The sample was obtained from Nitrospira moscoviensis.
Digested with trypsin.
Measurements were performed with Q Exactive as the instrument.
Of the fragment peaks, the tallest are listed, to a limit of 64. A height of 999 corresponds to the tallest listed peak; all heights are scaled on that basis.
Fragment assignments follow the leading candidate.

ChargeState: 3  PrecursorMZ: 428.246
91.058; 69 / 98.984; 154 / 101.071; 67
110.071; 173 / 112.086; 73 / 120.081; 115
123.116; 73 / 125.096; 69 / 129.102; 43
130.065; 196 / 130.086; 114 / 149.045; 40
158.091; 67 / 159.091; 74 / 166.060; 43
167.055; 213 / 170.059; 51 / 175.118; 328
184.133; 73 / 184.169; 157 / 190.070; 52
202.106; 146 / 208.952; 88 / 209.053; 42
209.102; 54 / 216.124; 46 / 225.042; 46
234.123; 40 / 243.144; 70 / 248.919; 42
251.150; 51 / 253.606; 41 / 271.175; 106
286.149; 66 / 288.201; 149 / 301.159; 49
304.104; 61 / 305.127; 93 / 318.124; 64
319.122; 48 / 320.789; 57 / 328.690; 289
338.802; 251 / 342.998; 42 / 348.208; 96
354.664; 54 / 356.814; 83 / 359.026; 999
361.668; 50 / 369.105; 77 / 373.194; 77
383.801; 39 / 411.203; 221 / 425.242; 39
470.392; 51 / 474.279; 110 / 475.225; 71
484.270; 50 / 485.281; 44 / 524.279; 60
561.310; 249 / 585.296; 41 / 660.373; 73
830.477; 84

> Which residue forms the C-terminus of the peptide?
R, that is, arginine.

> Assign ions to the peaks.
175.12  y(1) +R
288.20  y(2) +L
474.28  y(3) +W
561.31  y(4) +S
660.37  y(5) +V
830.48  y(7) +AV
484.27  y(8)(2+) +H
524.28  b(5)
158.09  y(1)-NH3
271.18  y(2)-NH3
110.07  immonium H
112.09  immonium R-NH3
159.09  immonium W

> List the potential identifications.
{"TTLHAVVSWLR": 0.99}

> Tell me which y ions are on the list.
y1, y2, y3, y4, y5, y7 and y8.